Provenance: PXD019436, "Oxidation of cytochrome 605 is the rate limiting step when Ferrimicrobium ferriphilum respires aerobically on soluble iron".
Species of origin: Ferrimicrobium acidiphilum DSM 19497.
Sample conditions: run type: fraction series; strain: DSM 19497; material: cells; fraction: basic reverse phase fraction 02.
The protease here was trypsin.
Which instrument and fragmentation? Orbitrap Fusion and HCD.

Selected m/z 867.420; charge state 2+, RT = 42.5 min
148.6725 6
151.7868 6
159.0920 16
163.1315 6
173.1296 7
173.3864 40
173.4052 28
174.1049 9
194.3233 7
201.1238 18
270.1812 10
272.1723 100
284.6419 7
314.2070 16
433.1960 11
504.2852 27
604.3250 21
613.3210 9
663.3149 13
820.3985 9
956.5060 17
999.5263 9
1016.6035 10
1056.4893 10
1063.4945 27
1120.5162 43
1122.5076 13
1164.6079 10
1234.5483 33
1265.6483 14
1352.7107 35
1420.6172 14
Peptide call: SILWNGPM(ox)GVFEDPR - near certain, 99%
PTMs: oxidation on M8
Elemental formula: C78H116N20O23S
Calculated monoisotopic mass: 1732.8243 Da
Intensity explained: 48%
Backbone bonds with an ion: 7 of 14
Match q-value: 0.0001
Taxon: Ferrimicrobium acidiphilum
Peak annotations: 272.1723 (y2 +PR); 663.3149 (y5 +FED); 1063.4945 (y9); 1120.5162 (y10 +G); 1234.5483 (y11 +N); 1420.6172 (y12 +W); 201.1238 (b2 +SI); 314.2070 (b3 +L); 173.1296 (a2); 159.0920 (W immonium)